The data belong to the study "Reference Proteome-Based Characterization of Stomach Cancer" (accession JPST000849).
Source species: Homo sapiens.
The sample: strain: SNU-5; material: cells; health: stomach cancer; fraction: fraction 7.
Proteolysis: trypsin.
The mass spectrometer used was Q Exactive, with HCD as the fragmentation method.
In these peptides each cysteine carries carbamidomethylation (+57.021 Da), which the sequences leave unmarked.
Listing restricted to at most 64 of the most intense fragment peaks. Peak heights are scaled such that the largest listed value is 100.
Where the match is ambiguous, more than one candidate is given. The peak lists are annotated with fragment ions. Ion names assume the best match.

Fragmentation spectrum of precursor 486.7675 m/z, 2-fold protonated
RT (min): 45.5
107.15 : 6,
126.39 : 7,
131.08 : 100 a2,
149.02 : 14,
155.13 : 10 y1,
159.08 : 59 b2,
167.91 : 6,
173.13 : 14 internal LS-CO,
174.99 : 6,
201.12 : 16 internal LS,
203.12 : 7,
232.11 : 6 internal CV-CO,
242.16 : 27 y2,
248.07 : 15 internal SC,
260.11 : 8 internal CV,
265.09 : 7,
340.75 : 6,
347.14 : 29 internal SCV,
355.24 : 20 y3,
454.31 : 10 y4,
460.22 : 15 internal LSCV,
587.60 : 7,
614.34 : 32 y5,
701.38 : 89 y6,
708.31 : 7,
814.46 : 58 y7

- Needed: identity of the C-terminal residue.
  K = lysine.

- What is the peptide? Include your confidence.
  SALSCVISK(+8)
Match confidence: high, 99%
Alternative assignments: -